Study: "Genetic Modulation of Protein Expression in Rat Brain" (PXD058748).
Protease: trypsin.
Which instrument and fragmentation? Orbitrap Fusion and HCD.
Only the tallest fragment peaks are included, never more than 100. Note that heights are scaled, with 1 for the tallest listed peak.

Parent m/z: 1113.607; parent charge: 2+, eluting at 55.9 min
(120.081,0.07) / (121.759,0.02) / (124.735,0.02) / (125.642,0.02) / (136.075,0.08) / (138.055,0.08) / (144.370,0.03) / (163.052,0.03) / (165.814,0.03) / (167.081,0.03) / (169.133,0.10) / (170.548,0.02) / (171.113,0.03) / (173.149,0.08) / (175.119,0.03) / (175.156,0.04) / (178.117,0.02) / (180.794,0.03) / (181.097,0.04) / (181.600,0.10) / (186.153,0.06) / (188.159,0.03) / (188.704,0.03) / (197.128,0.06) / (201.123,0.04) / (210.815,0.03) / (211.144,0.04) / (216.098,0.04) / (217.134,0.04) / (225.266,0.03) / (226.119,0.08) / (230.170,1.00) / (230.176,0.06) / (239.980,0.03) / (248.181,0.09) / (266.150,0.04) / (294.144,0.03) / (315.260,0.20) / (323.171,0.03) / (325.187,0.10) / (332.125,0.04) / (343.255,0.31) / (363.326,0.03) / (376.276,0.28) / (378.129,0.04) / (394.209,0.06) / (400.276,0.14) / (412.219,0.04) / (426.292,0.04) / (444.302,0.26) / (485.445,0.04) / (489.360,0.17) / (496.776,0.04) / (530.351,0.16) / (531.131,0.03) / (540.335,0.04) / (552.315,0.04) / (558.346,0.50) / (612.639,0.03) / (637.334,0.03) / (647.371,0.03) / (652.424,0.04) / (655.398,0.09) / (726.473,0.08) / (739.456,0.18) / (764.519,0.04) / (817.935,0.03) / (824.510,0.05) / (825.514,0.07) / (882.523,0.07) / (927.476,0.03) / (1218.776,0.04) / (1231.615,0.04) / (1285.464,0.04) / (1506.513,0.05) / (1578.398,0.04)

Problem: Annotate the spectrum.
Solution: imm(F) (120.08), imm(Y) (136.08), int(PV-CO) (169.13), int(PV) (197.13), int(TN) (216.10), cleaved tag (230.17), a1 (315.26), int(PVQ) (325.19), b1 (343.26), y1 (376.28), int(DDF) (378.13), int(TNPV) (412.22), b2-H2O (426.29), b2 (444.30), y2 (489.36), a3 (530.35), b3-H2O (540.34), b3 (558.35), y3 (652.42), b4 (655.40), y4 (739.46), b6 (882.52), y8 (1231.62)

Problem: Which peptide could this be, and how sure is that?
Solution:
  (+229.16)-LTNPVQLDDFDSYIK(+229.16) 0.99

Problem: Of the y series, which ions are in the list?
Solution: y1, y2, y3, y4 and y8.

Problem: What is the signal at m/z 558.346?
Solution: Ion b3 is the peak at m/z 558.346: the first 3 residues (LTN), charge 1+.